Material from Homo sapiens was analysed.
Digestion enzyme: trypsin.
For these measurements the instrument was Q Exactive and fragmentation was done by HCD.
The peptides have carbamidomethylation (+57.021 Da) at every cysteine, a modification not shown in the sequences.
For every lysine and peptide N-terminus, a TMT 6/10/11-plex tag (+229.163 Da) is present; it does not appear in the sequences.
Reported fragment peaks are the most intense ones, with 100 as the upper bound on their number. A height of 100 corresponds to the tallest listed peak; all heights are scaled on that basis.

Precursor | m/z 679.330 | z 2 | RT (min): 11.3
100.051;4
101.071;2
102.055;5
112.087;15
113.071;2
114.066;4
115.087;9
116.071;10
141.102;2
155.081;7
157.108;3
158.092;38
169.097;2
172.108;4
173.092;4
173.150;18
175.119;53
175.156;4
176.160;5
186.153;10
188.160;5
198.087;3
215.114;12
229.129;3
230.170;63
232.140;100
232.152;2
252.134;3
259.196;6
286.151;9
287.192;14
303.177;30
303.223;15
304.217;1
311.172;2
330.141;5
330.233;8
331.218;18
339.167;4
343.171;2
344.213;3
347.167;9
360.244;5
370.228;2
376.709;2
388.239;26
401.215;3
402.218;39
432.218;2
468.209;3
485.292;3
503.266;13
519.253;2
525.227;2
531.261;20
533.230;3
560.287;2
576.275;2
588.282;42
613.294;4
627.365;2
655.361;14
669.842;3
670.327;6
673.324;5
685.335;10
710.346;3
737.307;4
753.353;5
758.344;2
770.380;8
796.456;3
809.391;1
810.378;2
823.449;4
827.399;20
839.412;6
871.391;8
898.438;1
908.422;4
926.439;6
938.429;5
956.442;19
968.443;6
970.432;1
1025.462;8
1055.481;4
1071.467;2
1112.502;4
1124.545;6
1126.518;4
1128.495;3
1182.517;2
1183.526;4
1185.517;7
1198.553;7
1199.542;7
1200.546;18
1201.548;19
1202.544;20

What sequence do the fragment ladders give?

The 2+ precursor ion, m/z 679.330, has neutral mass 1356.645 Da.

From a start of water plus a proton (19.018), the y ions read from the C-terminal end:
y1 175.119: +156.101 = R
y? 303.177: +128.058 = maybe Q, or A + G; order not shown
y? 432.218: +129.041 = E
y? 519.253: +87.035 = S
y? 576.275: +57.022 = G
y? 673.324: +97.049 = P
y? 770.380: +97.056 = P
y? 827.399: +57.019 = G
y? 956.442: +129.043 = E
y? 1071.467: +115.025 = D
Step from the final y ion to the whole peptide (MH+): 286.19 = G with the terminal +229.16

For the b series, read from the N-terminus and start from a proton (1.007):
b1 287.192: +286.185 = G with the terminal +229.16
b2 402.218: +115.026 = D
b3 531.261: +129.043 = E
b4 588.282: +57.021 = G
b5 685.335: +97.053 = P
b7 839.412: +154.077 = maybe G + P; order not shown
b8 926.439: +87.027 = S
b9 1055.481: +129.042 = E
b10 1112.502: +57.021 = G
Final b -> MH+ less water: 227.14 = maybe A + R, or L/I + N, or Q + V; order not shown

Between the cleavages of b 1112.502 and y 175.119, by the precursor mass: 71.04 = A

Answer: the peptide is GDEGPPGSEGAR, with calculated mass 1356.647 Da.

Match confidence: firm, 99%
Ions assigned:
102.055	E immonium
112.087	R-NH3 immonium
155.081	internal GP
157.108	y1-H2O
158.092	y1-NH3
175.119	y1
229.129	y2-NH3
230.170	cleaved tag
252.134	internal GPP
259.196	a1
286.151	y3-NH3
287.192	b1
303.177	y3
339.167	internal PPGS
402.218	b2
432.218	y4
468.209	internal PPGSE
503.266	a3
519.253	y5
525.227	internal PPGSEG
531.261	b3
560.287	a4
576.275	y6
588.282	b4
670.327	precursor-H2O++
673.324	y7
685.335	b5
753.353	y8-NH3
770.380	y8
809.391	y9-H2O
810.378	y9-NH3
827.399	y9
839.412	b7
908.422	b8-H2O
926.439	b8
938.429	y10-H2O
956.442	y10
1055.481	b9
1071.467	y11
1112.502	b10